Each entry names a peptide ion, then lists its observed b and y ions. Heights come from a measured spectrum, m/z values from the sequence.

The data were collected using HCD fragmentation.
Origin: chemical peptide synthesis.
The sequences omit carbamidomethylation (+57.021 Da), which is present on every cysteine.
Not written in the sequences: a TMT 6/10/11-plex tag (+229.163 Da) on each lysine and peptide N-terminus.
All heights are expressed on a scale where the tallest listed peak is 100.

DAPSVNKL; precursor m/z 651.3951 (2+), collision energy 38
> 345.1971|100 <b1>
> 416.2343|68 <b2>
> 443.7816|4 <y6^2>
> 479.3002|2 <y7^2>
> 489.3598|16 <y2>
> 513.2870|6 <b3>
> 585.8478|27 <b7^2>
> 600.3190|17 <b4>
> 603.4027|32 <y3>
> 699.3875|18 <b5>
> 702.4711|10 <y4>
> 789.5032|11 <y5>
> 813.4304|13 <b6>
> 886.5559|67 <y6>
> 957.5930|37 <y7>

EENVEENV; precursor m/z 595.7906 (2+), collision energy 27
> 118.0863|5 <y1>
> 232.1292|44 <y2>
> 361.1718|7 <y3>
> 602.2983|37 <b3>
> 701.3668|100 <b4>
> 830.4093|97 <b5>
> 959.4519|83 <b6>
> 1073.4949|18 <b7>

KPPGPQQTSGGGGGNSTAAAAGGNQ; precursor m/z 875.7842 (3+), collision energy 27
> 147.0764|19 <y1>
> 261.1194|21 <y2>
> 294.2177|10 <b1^2>
> 318.1408|14 <y3>
> 375.1623|36 <y4>
> 446.1994|41 <y5>
> 517.2365|28 <y6>
> 587.4281|41 <b1>
> 588.2736|15 <y7>
> 596.3661|5 <b7^2>
> 646.8900|10 <b8^2>
> 659.3107|8 <y8>
> 690.4060|7 <b9^2>
> 718.9167|6 <b10^2>
> 747.4275|8 <b11^2>
> 775.9382|11 <b12^2>
> 804.4489|7 <b13^2>
> 832.9597|6 <b14^2>
> 889.9811|28 <b15^2>
> 933.4971|23 <b16^2>
> 984.0210|32 <b17^2>
> 1019.5396|56 <b18^2>
> 1055.0581|82 <b19^2>
> 1090.5767|100 <b20^2>
> 1126.0952|81 <b21^2>
> 1154.6060|21 <b22^2>
> 1183.1167|19 <b23^2>
> 1240.1382|9 <b24^2>
> 1379.8047|2 <b9>

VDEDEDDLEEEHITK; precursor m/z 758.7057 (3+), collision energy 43
> 329.2386|16 <b1>
> 364.2368|7 <y4^2>
> 376.2757|36 <y1>
> 444.2656|27 <b2>
> 477.3234|100 <y2>
> 573.3082|15 <b3>
> 590.4075|46 <y3>
> 688.3351|39 <b4>
> 817.3777|13 <b5>
> 842.8548|2 <b12^2>
> 932.4047|20 <b6>
> 985.5516|2 <y6>
> 1047.4316|66 <b7>
> 1160.5156|8 <b8>
> 1289.5582|9 <b9>
> 1418.6008|5 <b10>
> 1547.6434|3 <b11>

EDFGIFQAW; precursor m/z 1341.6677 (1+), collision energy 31
> 276.1343|4 <y2>
> 359.2128|16 <b1>
> 474.2397|65 <b2>
> 621.3082|27 <b3>
> 678.3297|100 <b4>
> 791.4137|97 <b5>
> 938.4821|79 <b6>
> 1066.5406|97 <b7>
> 1137.5778|47 <b8>